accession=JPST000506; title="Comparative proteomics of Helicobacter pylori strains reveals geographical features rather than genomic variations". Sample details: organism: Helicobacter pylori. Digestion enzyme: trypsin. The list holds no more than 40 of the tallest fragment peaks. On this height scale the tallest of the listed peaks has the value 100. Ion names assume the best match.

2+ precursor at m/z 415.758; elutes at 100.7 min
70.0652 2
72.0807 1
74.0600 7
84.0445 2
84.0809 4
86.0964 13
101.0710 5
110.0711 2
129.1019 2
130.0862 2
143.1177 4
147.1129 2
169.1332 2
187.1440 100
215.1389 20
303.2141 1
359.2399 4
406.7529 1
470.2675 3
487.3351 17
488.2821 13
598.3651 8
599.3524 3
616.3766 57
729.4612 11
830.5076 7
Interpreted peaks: y1+ +K (147.1129), y2+ +R (303.2141), y4+ +AL (487.3351), y5+ +E (616.3766), y6+ +L (729.4612), b2+ +TL (215.1389), y1-H2O+ (129.1019), y1-NH3+ (130.0862), y5-H2O+ (598.3651), y5-NH3+ (599.3524), a1+ (74.0600), a2+ (187.1440), prec-H2O++ (406.7529), prec+ (830.5076), imm(E-H2O) (84.0445), imm(K-NH3) (84.0809), imm(L/I) (86.0964)
Potential peptides: {"TLEALRK": "secure, 99%"}
Modified residues: none
Formula: C36H67N11O11
Calculated mass: 829.5022 Da
Backbone bonds with an ion: 5 of 6
Precursor neutral mass: 829.501 Da
Residues the ladder does not order: A4-L5